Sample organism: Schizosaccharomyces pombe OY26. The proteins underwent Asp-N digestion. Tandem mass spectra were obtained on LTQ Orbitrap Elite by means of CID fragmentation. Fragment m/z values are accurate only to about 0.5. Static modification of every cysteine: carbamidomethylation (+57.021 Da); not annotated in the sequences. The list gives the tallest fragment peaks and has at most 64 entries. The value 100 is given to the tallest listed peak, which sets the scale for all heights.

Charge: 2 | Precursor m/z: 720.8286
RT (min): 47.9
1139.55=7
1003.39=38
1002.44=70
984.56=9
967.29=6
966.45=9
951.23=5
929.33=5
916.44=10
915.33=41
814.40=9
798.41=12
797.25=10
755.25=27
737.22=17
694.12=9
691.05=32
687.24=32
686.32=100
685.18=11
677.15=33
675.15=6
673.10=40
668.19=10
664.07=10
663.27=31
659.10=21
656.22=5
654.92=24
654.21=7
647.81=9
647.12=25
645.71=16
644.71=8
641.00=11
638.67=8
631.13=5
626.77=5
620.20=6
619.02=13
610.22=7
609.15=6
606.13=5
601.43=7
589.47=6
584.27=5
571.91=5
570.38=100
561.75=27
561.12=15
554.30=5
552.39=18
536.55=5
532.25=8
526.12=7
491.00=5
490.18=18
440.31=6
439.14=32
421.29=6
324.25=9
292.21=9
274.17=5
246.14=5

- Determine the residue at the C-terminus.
  E = glutamate.

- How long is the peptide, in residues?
  Number of residues: 12.

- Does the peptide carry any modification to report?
  No modifications to list.

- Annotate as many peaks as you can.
  m/z 490.18: y4
m/z 686.32: y6
m/z 814.40: y7
m/z 915.33: y8
m/z 1002.44: y9
m/z 1139.55: y10
m/z 570.38: y10++
m/z 663.27: y11++
m/z 439.14: b3
m/z 526.12: b4
m/z 755.25: b6
m/z 797.25: y7-NH3
m/z 609.15: b5-H2O
m/z 737.22: b6-H2O
m/z 274.17: a2
m/z 440.31: b3 M+1
m/z 491.00: y4 M+1
m/z 687.24: y6 M+1
m/z 916.44: y8 M+1
m/z 1003.39: y9 M+1

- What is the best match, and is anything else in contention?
    DWHSTQPVREGE - almost certain